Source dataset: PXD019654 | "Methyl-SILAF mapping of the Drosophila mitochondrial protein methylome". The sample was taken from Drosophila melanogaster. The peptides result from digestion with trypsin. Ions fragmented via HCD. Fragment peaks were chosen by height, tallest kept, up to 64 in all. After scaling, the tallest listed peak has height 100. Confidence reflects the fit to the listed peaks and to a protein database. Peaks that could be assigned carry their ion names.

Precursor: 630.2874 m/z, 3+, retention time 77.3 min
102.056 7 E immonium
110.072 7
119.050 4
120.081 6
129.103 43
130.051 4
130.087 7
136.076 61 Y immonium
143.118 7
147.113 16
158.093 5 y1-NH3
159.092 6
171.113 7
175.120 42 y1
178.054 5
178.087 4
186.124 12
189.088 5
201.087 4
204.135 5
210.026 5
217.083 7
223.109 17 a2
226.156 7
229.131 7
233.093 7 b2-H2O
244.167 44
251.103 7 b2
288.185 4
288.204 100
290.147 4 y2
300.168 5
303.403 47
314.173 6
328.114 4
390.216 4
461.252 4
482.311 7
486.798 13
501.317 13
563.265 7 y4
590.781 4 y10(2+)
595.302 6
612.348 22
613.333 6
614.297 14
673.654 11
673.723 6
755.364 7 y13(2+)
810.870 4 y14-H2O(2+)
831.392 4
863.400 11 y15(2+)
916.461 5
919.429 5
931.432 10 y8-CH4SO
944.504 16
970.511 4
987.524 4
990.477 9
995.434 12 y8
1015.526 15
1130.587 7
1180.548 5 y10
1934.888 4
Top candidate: YSESELGKGEM(ox)VC(cam)IDR
Match confidence: 99%
Could also be: none found
Chemical formula: C77H125N21O30S2 | Error: +3.2 ppm | Explained intensity: 28% | Protein match: Mitochondrial import inner membrane translocase subunit Tim10 (Tim10, Q9W2D6) | Location: 45-60 | Neutral mass: 1887.840 Da